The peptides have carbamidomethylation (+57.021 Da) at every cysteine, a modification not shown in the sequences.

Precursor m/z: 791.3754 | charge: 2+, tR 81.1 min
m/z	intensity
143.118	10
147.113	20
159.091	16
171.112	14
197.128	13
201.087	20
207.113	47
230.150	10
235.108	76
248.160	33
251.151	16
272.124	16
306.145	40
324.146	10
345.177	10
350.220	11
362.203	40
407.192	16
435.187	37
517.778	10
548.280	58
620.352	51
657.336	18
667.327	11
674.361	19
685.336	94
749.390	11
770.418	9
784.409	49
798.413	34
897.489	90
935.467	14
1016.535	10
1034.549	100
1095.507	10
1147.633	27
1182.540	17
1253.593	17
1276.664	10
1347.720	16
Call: AVASASCWEPPGPPR, 90%
Modifications: only the fixed ones
Formula: C69H104N20O21S
Mass error: -2.7 ppm
Protein: Ethanolamine kinase 2 (Etnk2, D3ZRW8)
Neutral mass: 1580.736 Da
Order not shown by the fragments: A1-V2, A3-S4, P10-R15
Peak assignments: y(6)+ at 620.352; y(7)+ at 749.390; y(8)+ at 935.467; y(9)+ at 1095.507; y(10)+ at 1182.540; y(11)+ at 1253.593; b(2)+ at 171.112; a(2)+ at 143.118; immonium W at 159.091

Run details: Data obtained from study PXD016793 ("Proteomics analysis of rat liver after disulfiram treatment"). Organism: Rattus norvegicus. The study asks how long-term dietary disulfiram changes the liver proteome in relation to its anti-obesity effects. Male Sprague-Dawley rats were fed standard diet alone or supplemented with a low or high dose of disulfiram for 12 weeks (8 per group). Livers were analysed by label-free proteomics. Sample details: strain: Sprague-Dawley; material: liver; treatment: disulfiram; dose: 100 mg/kg body weight; medium: standard diet; time: 12 weeks. Protein cleavage by trypsin. Fragmentation was carried out by HCD, with Q Exactive as the instrument.